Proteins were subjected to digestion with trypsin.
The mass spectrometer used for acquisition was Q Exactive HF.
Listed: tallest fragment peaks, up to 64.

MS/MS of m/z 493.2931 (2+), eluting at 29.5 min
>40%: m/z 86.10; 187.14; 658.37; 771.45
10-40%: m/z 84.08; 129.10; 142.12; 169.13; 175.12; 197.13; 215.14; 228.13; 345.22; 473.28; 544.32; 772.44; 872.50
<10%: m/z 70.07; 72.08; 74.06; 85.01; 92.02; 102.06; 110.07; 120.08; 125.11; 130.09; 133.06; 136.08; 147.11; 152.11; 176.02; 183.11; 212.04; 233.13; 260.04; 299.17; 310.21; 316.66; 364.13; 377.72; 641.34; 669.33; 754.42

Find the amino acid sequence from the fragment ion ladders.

Precursor record: m/z 493.2931 | charge 2+ | neutral mass 984.572 Da.

y ladder as read from the C-terminus, with water plus a proton (19.018) as the base:
y1 175.12: +156.10 = R
y3 345.22: +170.10 = tentatively A + V, or G + L/I, order unknown
y4 473.28: +128.06 = Q
y5 544.32: +71.04 = A
y6 658.37: +114.05 = N
y7 771.45: +113.08 = L/I
y8 872.50: +101.05 = T
Going from the last y ion to the whole peptide (MH+): 113.08 = L/I

What the steps support is LTLNAQ[gap 170.10]R; they leave the rest open. Read L as L or I.

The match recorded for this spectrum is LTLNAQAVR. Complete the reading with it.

The gap of 170.10 is AV, calculated 170.106.
Its calculated mass is 984.572 Da, and the precursor gives 984.572.

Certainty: 99%
Peak labels:
immonium V 72.08
immonium T 74.06
immonium L/I 86.10
y1 175.12
a2 187.14
b2-H2O 197.13
b2 215.14
internal LN 228.13
internal LNA 299.17
b3-H2O 310.21
y3 345.22
y7-NH3²⁺ 377.72
y4 473.28
y5 544.32
y6-NH3 641.34
y6 658.37
y7-NH3 754.42
y7 771.45
y8 872.50